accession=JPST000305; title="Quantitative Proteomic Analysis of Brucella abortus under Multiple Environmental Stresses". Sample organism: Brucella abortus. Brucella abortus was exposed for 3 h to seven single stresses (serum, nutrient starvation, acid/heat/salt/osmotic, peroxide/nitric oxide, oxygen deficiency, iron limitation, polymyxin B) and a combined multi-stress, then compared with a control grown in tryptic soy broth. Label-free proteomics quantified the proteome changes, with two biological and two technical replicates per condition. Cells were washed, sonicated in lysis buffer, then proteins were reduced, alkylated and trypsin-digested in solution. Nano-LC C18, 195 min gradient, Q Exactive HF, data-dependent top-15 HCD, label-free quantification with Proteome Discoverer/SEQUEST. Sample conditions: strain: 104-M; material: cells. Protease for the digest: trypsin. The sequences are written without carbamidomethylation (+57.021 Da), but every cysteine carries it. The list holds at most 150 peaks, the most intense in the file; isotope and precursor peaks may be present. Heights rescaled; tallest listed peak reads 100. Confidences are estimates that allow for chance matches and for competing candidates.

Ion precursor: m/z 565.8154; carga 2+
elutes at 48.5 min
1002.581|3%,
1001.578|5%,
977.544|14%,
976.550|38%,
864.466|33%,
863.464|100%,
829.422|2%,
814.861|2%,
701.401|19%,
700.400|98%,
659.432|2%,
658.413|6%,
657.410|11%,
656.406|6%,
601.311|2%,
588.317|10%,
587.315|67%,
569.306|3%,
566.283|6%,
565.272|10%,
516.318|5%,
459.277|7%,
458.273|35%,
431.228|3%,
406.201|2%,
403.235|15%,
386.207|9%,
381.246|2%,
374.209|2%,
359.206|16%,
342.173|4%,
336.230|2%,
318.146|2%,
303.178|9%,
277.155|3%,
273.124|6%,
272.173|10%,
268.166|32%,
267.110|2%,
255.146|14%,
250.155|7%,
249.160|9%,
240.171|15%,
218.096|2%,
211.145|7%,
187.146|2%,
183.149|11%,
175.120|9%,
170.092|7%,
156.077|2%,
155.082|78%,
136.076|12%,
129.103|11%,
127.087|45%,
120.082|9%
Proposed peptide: GPLYLEVSPR - near certain
Molecular formula: C52H83N13O15 | Precursor mass error: +2.7 ppm | Bonds covered: 8 of 9 | Protein: Uncharacterized protein (BruAb1_0332, Q57F52) | Observed mass: 1129.616 Da
Peak assignments: 127.087 -> a2, 136.076 -> imm. Y, 155.082 -> b2, 175.120 -> y1, 183.149 -> int(PL-28), 211.145 -> int(PL), 240.171 -> a3, 249.160 -> int(LY-28), 250.155 -> b3-18, 255.146 -> y2-17, 268.166 -> b3, 272.173 -> y2, 277.155 -> int(LY), 359.206 -> y3, 374.209 -> int(PLY), 403.235 -> a4, 406.201 -> int(YLE), 431.228 -> b4, 458.273 -> y4, 459.277 -> y4 13C, 569.306 -> y5-18, 587.315 -> y5, 588.317 -> y5 13C, 700.400 -> y6, 701.401 -> y6 13C, 863.464 -> y7, 864.466 -> y7 13C, 976.550 -> y8